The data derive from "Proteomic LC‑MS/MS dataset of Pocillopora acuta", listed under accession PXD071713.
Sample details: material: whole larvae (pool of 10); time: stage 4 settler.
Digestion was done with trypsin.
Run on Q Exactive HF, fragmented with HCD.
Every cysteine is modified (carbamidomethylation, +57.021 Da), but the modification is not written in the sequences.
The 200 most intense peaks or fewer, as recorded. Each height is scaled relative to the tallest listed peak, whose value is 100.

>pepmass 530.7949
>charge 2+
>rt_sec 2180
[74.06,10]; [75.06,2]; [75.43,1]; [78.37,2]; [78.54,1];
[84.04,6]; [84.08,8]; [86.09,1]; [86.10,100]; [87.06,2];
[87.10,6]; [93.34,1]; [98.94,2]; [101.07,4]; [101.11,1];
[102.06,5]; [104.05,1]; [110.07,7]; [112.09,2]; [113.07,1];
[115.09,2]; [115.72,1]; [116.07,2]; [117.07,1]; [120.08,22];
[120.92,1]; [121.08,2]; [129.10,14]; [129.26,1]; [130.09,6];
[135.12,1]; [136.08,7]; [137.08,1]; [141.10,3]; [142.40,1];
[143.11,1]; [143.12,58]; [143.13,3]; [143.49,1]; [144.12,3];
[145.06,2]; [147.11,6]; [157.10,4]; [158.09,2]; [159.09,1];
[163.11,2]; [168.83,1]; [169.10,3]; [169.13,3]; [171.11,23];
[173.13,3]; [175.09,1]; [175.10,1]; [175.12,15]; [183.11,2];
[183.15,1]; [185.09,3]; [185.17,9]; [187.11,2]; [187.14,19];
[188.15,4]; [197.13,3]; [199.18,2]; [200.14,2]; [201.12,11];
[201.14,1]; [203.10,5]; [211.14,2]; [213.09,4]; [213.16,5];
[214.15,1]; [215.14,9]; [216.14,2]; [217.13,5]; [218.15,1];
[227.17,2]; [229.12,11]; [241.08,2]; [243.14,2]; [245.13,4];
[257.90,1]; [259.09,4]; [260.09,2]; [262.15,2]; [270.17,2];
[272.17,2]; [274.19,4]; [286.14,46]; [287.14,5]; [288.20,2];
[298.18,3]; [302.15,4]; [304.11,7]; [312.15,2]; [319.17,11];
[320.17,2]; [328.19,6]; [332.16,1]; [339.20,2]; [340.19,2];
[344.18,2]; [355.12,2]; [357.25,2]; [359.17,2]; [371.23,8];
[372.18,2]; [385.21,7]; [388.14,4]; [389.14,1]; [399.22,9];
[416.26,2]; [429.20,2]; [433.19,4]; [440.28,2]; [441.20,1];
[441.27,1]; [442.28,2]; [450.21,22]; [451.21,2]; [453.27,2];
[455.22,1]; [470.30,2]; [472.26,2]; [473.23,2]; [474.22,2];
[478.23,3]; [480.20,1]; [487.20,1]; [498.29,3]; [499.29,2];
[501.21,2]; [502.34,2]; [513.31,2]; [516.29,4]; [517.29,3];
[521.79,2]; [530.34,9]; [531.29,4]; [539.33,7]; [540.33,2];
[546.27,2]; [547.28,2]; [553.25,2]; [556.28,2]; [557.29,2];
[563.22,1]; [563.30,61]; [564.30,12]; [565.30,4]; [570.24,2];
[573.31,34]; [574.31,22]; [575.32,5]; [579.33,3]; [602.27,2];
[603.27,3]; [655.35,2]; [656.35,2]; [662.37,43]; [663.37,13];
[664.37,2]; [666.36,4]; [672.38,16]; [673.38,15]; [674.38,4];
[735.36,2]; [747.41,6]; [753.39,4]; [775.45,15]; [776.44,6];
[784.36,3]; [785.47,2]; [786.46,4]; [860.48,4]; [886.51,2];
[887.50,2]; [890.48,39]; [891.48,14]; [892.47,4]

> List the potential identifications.
GIDLVIMGSR
Est. probability: 99%

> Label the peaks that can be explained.
86.10 immonium L/I
87.10 immonium L/I isotope
104.05 immonium M
112.09 immonium R-NH3
117.07 int. GS-CO
143.12 a2
144.12 a2 isotope
145.06 int. GS
158.09 y1-NH3
171.11 b2
175.12 y1
185.17 int. LV-CO
201.12 int. ID-CO
213.16 int. LV
229.12 int. ID
262.15 y2
286.14 b3
287.14 b3 isotope
302.15 y3-NH3
319.17 y3
328.19 int. DLV
371.23 a4
399.22 b4
433.19 y4-NH3
441.27 int. IDLV
450.21 y4
451.21 y4 isotope
498.29 b5
521.79 parent-H2O^2
546.27 y5-NH3
563.30 y5
564.30 y5 isotope
565.30 y5 2nd isotope
662.37 y6
663.37 y6 isotope
664.37 y6 2nd isotope
775.45 y7
890.48 y8
891.48 y8 isotope
892.47 y8 2nd isotope
Probable second peptide in the scan: TLEEEVTLVGNNLR, charge 3, m/z 529.62; its peaks: b2 215.14, y2 288.20, b3 344.18, b4 473.23, y4 516.29, y5 573.31, y6 672.38, y8 886.51